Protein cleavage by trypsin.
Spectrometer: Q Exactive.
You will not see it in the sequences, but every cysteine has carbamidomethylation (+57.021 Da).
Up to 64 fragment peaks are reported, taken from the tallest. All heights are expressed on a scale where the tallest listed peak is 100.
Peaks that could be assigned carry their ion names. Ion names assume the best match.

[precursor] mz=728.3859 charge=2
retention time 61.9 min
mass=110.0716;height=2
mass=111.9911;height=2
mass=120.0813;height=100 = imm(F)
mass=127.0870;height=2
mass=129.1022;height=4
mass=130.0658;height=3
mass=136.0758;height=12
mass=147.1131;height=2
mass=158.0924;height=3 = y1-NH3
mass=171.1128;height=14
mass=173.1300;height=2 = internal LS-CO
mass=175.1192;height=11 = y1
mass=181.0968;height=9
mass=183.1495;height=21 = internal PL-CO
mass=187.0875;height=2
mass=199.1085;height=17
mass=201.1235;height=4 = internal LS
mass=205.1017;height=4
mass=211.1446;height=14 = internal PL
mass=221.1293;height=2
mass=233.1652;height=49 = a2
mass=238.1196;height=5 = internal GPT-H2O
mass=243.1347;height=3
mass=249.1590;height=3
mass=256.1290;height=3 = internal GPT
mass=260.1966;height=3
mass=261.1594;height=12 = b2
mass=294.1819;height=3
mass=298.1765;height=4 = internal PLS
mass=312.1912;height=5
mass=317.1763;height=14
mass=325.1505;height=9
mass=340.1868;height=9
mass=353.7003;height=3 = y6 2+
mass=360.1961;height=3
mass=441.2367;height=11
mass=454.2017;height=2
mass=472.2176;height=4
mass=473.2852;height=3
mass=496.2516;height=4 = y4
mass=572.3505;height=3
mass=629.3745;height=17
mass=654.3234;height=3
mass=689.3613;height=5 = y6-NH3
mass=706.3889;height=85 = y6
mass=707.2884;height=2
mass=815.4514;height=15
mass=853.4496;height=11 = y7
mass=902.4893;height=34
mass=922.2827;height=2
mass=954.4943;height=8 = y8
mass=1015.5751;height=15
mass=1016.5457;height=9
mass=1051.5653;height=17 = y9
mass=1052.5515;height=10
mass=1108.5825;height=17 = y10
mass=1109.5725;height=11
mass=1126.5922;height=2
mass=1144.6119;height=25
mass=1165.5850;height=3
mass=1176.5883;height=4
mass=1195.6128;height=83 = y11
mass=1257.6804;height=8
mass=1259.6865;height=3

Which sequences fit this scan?
FLSGPTFPLSSFR - almost certain, 99%
Probable co-eluting peptide: TPIELSWGVLGAGR [z=2] - b2 199.1085, b3 312.1912, b4 441.2367, y5 473.2852, y6 572.3505, y7 629.3745, y8 815.4514, y9 902.4893, y10 1015.5751, y11 1144.6119